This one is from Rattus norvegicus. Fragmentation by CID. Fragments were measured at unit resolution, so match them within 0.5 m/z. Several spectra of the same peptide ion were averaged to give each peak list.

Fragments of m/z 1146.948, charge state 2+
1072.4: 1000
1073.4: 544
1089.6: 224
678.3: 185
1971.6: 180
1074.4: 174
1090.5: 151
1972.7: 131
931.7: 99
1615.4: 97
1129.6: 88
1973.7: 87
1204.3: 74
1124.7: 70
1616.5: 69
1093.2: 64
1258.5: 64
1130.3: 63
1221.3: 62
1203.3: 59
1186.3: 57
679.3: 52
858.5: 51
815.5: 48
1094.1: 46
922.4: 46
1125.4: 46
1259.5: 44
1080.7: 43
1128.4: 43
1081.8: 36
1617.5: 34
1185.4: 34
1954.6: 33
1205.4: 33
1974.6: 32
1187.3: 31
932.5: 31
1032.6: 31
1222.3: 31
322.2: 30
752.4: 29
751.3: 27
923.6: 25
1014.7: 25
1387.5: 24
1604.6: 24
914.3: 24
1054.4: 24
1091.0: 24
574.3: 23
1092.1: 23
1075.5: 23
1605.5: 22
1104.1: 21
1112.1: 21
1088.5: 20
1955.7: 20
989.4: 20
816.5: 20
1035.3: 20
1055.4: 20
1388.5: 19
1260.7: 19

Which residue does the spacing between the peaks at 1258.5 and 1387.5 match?
Taking the difference yields 129.0, in agreement with glutamate (E), residue mass 129.0.

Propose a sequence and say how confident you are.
{"DNSDEQGC[Carbamidomethyl]ESVPC[Carbamidomethyl]HPSGDFR": "99%"}

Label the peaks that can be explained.
1072.4	y9+
1073.4	y9+ 13C
1089.6	y19++
678.3	y6+
1971.6	b18+
1972.7	b18+ 13C
931.7	y16++
1615.4	b14+
1204.3	b11-NH3+
1616.5	b14+ 13C
1258.5	y11+
1221.3	b11+
1203.3	b11-H2O+
679.3	y6+ 13C
815.5	y7+
1259.5	y11+ 13C
1954.6	b18-NH3+
1205.4	b11-NH3+ 13C
1032.6	y18++
1222.3	b11+ 13C
322.2	y2+
1387.5	y12+
1604.6	y14+
1054.4	y9-H2O+
1605.5	y14+ 13C
1955.7	b18-NH3+ 13C
816.5	y7+ 13C
1035.3	b9+
1388.5	y12+ 13C

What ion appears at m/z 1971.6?
The ion observed at m/z 1971.6 is b18+. It represents the first 18 residues (DNSDEQGCESVPCHPSGD), charge 1+.

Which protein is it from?
Low-density lipoprotein receptor-related protein 2 (Lrp2, P98158), residues 3709 to 3728.